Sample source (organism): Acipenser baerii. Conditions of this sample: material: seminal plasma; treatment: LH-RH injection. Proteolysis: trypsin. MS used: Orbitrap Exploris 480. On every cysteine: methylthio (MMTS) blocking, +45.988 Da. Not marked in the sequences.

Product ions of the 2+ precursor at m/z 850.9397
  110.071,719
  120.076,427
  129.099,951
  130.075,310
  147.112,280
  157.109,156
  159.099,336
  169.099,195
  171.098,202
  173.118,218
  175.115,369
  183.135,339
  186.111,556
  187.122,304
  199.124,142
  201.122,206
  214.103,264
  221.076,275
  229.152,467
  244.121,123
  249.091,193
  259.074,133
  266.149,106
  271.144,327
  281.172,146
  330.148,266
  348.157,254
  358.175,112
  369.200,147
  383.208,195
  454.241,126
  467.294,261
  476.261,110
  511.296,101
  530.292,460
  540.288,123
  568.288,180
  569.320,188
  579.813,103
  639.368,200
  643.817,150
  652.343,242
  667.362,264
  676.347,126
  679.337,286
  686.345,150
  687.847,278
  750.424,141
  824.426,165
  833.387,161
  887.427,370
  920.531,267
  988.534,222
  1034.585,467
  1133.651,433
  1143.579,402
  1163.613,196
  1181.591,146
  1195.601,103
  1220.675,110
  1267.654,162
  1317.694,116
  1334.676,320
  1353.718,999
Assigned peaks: 221.076 [y2 +SD], 887.427 [y8], 1143.579 [y11 +GAK], 1353.718 [y13 +PI], 201.122 [b2 +VT], 348.157 [b3 +M[+15.9949]], 686.345 [b7], 330.148 [b3-H2O], 540.288 [b5-H2O]
Top hit: VTM[+15.9949]PIGAKPWVANVSD
ID confidence: tentative
Other possibilities: n/a